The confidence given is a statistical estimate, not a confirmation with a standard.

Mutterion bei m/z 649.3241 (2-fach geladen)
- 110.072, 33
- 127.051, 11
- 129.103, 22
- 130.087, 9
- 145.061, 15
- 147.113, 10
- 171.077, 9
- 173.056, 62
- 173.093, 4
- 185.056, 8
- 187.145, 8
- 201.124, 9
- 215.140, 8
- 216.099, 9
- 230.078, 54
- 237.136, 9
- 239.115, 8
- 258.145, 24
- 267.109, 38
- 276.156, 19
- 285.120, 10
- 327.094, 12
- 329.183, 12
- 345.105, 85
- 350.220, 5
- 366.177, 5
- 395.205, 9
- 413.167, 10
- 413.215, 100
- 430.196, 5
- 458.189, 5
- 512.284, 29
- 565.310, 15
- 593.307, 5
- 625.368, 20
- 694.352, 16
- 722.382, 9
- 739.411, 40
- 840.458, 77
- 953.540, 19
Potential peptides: {"DGGDLTNLVHEK": "99%"}
Modifications: none; Matched intensity: 89%; Bond coverage: 10 of 11; Protein's organism: Exaiptasia diaphana; Measured neutral mass: 1296.634 Da; Termini: one end was not made by the enzyme; Order not fixed by the main ion series: D1-G2
Marked peaks:
110.07: immonium H
129.10: y1-H2O
130.09: y1-NH3
145.06: a2
147.11: y1
173.06: b2
187.15: internal-LT-CO
215.14: internal-LT
216.10: internal-TN
230.08: b3
237.14: internal-VH
239.12: internal-HE-CO
258.15: y2-H2O
267.11: internal-HE
276.16: y2
327.09: b4-H2O
329.18: internal-LTN
345.11: b4
350.22: internal-LVH
366.18: internal-VHE
395.21: y3-H2O
413.22: y3
430.20: a5
458.19: b5
512.28: y4
625.37: y5
722.38: y6-NH3
739.41: y6
840.46: y7
953.54: y8

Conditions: The material is from Exaiptasia diaphana. Experimental condition: material: whole anemones; extract: TiO2 phosphopeptide enrichment after high pH fractionation. The proteins were cleaved with trypsin. Ion dissociation was performed by HCD.